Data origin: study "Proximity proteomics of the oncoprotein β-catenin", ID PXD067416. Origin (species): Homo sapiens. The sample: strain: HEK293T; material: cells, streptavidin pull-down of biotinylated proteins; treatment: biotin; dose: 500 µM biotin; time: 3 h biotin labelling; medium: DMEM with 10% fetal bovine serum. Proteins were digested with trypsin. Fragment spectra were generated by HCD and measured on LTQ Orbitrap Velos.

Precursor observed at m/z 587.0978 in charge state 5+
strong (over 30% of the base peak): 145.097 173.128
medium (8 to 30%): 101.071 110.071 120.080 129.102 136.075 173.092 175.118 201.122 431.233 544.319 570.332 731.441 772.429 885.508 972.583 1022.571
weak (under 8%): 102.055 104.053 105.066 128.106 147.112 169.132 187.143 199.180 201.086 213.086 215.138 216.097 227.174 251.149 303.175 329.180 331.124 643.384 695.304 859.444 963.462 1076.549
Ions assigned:
imm(Q)	101.071
imm(E)	102.055
imm(H)	110.071
imm(Y)	136.075
int(TA-CO)	145.097
int(TA)	173.092
a2	173.128
y1	175.118
int(LT-CO)	187.143
b2	201.122
int(DP)	213.086
int(LT)	215.138
int(SQ)	216.097
int(IH)	251.149
y2	303.175
int(SQD)	331.124
y3	431.233
y4	544.319
y5	643.384
y6	772.429
y7	885.508
y8	1022.571
Possible peptides:
  SLTASQDPEHSLTEYIHHLEVIQQR	90%
Monoisotopic mass: 2930.4522 Da; Matched intensity: 73%; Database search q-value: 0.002; Protein match: Pericentrin (PCNT, O95613); Position in protein: 3292-3316; Neutral mass: 2930.453 Da; Stretches of unproven order: S1-L2, T3-H17